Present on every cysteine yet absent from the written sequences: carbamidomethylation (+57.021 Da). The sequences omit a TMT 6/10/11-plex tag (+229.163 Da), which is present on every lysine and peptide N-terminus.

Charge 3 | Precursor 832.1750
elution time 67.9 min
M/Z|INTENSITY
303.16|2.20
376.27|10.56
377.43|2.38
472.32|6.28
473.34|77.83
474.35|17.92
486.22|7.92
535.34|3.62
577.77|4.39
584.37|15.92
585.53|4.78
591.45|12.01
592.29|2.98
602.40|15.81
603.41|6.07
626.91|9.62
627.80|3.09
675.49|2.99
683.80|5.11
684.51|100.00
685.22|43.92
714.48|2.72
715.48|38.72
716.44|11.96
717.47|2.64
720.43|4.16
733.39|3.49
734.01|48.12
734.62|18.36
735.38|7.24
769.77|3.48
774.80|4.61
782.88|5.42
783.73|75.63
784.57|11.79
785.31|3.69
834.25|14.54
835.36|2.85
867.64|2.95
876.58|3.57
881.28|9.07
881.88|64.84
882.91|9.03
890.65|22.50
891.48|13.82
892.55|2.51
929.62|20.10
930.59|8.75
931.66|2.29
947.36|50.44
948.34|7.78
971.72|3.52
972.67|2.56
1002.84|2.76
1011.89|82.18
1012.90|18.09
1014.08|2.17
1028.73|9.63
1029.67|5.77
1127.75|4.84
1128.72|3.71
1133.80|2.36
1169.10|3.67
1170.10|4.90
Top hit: TGPKEPLADVVTILEPK
Conf.: high, 99%
PTMs: only the fixed ones
Formula: C106[13C]12H199N22[15N]3O32
Precursor error: +0.2 ppm
Matched intensity: 69%
Bond coverage: 11 of 16
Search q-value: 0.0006
From protein: 40S ribosomal protein S3 (PCAL00307_LOCUS21787, A0A7S4EDU1)
Protein's organism: Pelagomonas calceolata
Interpreted peaks:
  303.16 a1
  376.27 y1
  377.43 y1 isotope
  473.34 y2
  474.35 y2 isotope
  584.37 y3-18
  585.53 y3-18 isotope
  591.45 b7^2
  602.40 y3
  603.41 y3 isotope
  626.91 b8^2
  684.51 b9^2
  715.48 y4
  716.44 y4 isotope
  734.01 b10^2
  783.73 b11^2
  834.25 b12^2
  890.65 b13^2
  929.62 y6
  930.59 y6 isotope
  947.36 b14^2
  971.72 b5
  972.67 b5 isotope
  1011.89 b15^2
  1028.73 y7
  1029.67 y7 isotope
  1127.75 y8
  1128.72 y8 isotope

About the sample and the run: The analysed material came from Pelagomonas calceolata. Experimental condition: strain: CCMP1756; material: cells; medium: Aquil synthetic seawater; mixed conditions: iron replete, deplete and resupply at high and low light, day and night, plus pooled reference; fraction: 4. Proteins were subjected to digestion with trypsin. Spectra were acquired by CID fragmentation; the instrument was LTQ Orbitrap Velos. Fragment m/z values are accurate only to about 0.5.